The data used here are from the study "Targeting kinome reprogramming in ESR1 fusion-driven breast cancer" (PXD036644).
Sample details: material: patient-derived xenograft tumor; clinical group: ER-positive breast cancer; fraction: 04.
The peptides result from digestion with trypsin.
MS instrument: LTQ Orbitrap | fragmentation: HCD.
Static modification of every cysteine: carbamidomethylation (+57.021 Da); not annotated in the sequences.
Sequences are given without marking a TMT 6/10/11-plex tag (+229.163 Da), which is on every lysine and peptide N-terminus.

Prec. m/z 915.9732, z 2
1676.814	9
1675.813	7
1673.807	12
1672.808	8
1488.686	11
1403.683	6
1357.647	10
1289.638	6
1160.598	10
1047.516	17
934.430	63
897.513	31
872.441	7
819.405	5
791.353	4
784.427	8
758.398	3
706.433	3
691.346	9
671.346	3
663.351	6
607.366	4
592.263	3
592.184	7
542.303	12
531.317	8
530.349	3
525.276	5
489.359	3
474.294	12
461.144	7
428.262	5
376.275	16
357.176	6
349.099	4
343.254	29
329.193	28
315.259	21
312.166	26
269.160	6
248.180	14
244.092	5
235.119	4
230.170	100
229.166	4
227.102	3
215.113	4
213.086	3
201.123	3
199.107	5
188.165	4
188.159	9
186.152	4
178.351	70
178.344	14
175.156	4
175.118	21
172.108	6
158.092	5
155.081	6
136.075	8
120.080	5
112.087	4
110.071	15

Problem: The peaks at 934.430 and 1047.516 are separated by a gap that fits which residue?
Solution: Difference 113.086, in line with leucine or isoleucine (L/I) (residue mass 113.084).

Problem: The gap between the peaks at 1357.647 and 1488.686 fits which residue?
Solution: The spacing comes out at 131.039. That corresponds to methionine (M), residue mass 131.040.

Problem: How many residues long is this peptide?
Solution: Number of residues: 14.

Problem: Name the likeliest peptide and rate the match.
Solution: LMGCQDILENVPGR
Confidence: confident, 99%

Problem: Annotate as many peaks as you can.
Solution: immonium R-NH3 at 112.087, internal PG at 155.081, y1-NH3 at 158.092, y1 at 175.118, y2-NH3 at 215.113, whole tag at 230.170, internal QD at 244.092, y3-NH3 at 312.166, a1 at 315.259, y3 at 329.193, b1 at 343.254, internal MGC at 349.099, internal QDI at 357.176, y4 at 428.262, internal GCQD at 461.144, b2 at 474.294, y5-NH3 at 525.276, b3 at 531.317, y5 at 542.303, a4 at 663.351, y6 at 671.346, b4 at 691.346, y7 at 784.427, b5 at 819.405, y8 at 897.513, b6 at 934.430, b7 at 1047.516, b8 at 1160.598, b9 at 1289.638, y12 at 1357.647, b10 at 1403.683, y13 at 1488.686

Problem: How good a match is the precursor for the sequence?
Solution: Error in ppm: -0.7 (calculated m/z 915.9738).

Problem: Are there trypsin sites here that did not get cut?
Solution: None were missed.